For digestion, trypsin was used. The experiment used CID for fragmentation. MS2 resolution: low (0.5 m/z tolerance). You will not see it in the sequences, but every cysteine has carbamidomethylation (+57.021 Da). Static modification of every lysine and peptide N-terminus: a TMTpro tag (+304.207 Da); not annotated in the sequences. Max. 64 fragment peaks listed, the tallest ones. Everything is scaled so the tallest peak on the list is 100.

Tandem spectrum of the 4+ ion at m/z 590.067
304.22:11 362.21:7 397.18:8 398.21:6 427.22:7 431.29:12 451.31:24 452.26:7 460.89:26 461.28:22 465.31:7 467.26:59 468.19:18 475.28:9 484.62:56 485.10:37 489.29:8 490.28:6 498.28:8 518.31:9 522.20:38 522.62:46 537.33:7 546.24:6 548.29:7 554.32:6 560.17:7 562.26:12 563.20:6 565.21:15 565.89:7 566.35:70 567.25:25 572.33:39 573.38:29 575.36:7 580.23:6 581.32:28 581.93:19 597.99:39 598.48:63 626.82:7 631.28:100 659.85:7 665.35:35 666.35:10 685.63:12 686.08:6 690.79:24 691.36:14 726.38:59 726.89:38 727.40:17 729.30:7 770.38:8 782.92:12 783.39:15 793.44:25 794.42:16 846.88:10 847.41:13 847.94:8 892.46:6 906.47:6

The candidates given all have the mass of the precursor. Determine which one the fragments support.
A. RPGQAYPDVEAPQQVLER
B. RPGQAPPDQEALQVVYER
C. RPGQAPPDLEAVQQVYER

Result: B, RPGQAPPDQEALQVVYER.

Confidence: confident
Fragment ions: 304.22 [y2], 397.18 [y6++], 461.28 [b1], 467.26 [y3], 468.19 [y3 isotope], 489.29 [y8++], 548.29 [y4-H2O], 562.26 [b8++], 566.35 [y4], 567.25 [y4 isotope], 665.35 [y5], 666.35 [y5 isotope], 690.79 [b10++], 726.38 [b11++], 783.39 [b12++], 793.44 [y6], 794.42 [y6 isotope], 847.41 [b13++], 906.47 [y7]